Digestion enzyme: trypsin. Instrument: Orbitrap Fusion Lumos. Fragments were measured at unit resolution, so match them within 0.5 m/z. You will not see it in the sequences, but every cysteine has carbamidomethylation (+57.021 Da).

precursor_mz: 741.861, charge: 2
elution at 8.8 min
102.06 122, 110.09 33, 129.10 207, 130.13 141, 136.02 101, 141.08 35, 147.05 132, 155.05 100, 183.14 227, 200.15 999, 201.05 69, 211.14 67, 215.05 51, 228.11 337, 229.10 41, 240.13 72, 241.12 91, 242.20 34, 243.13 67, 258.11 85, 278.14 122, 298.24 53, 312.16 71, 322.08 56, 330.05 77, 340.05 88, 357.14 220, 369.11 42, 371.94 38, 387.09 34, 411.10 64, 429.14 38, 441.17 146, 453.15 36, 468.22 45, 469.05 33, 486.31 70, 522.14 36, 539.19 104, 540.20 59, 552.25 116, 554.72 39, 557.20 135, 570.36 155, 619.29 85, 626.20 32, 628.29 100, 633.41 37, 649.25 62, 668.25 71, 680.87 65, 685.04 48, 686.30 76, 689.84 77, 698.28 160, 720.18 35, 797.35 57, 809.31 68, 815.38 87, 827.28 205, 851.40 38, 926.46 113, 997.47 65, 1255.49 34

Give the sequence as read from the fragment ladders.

The precursor m/z of 741.861 at charge 2+ translates to a neutral mass of 1481.707 Da.

y ions: C-terminus first, starting mass water plus a proton (19.018):
y1 147.05: +128.03 = K/Q
y2 278.14: +131.09 = M
y3 441.17: +163.03 = Y
y4 570.36: +129.19 = E
y5 698.28: +127.92 = K/Q
y6 827.28: +129.00 = E
y7 926.46: +99.18 = V
y8 997.47: +71.01 = A
y10 1255.49: +258.02 = maybe E + E
How far from the last y ion to MH+? 227.22 = a gap that may be A + R, or K/Q + V, or L/I + N (this step gives no order)

b series from the N-terminal end, starting value H+ (1.007):
b2 228.11: +227.10 = a gap that may be A + R, or K/Q + V, or L/I + N (this step gives no order)
b3 357.14: +129.03 = E
b4 486.31: +129.17 = E
b5 557.20: +70.89 = A

Putting the steps together: {227.10}EEAVE(K/Q)EYM(K/Q). This is not a full sequence.

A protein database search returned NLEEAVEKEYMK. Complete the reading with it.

Gap 227.10 -> NL (227.127)
The whole peptide comes to 1481.707 Da, against 1481.707 measured.

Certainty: 99%
Fragment matches: 147.05 y_1 | 278.14 y_2 | 441.17 y_3 | 570.36 y_4 | 698.28 y_5 | 827.28 y_6 | 926.46 y_7 | 997.47 y_8 | 1255.49 y_10 | 685.04 y_11++ | 228.11 b_2 | 357.14 b_3 | 486.31 b_4 | 557.20 b_5 | 129.10 y_1-H2O | 552.25 y_4-H2O | 809.31 y_6-H2O | 619.29 y_10-H2O++ | 211.14 b_2-NH3 | 340.05 b_3-NH3 | 468.22 b_4-H2O | 539.19 b_5-H2O | 200.15 a_2 | 628.29 y_10++ or a_6 | 136.02 Imm-Y